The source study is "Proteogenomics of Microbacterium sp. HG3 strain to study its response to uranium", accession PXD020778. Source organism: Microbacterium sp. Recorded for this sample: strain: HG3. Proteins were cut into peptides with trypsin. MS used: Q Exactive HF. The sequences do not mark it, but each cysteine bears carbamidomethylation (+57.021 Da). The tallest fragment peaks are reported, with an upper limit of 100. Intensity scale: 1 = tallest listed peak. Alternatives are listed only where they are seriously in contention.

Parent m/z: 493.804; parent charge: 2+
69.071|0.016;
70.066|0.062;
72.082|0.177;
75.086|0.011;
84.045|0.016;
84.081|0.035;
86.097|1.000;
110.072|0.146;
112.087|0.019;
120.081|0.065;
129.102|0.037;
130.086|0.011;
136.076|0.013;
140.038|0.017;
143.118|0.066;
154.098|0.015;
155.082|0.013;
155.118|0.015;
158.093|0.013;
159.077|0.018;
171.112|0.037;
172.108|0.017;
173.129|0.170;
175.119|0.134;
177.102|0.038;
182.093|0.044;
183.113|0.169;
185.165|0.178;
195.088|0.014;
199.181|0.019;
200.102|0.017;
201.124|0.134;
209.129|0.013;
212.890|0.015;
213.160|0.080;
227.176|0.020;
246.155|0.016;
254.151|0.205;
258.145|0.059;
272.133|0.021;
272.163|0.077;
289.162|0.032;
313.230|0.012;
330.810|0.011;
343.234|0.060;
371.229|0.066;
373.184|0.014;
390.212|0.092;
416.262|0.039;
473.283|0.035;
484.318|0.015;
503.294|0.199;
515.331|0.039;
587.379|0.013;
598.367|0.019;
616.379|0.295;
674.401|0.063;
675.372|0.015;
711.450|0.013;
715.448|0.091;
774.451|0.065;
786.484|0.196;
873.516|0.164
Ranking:
* ISAVILTNR, 99%
Modified residues: none; Elemental formula: C43H79N13O13; Calculated monoisotopic mass: 985.5920 Da; Bonds covered: 8 of 8; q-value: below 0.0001; Stretches of unproven order: none
Peak annotations:
m/z 86.097: imm L/I
m/z 616.379: y5
m/z 254.151: b3-H2O
m/z 503.294: y4
m/z 786.484: y7
m/z 185.165: int VI-CO
m/z 72.082: imm V
m/z 173.129: a2
m/z 183.113: b2-H2O
m/z 873.516: y8
m/z 201.124: b2
m/z 175.119: y1
m/z 390.212: y3
m/z 715.448: y6
m/z 213.160: int VI
m/z 272.163: b3
m/z 143.118: int AV-CO
m/z 371.229: b4
m/z 343.234: a4
m/z 258.145: int SAV
m/z 171.112: int AV
m/z 289.162: y2
m/z 272.133: y2-NH3
m/z 227.176: int IL
m/z 112.087: imm R-NH3
m/z 598.367: y5-H2O
m/z 199.181: int IL-CO
m/z 159.077: int SA
m/z 484.318: b5
m/z 373.184: y3-NH3
m/z 158.093: y1-NH3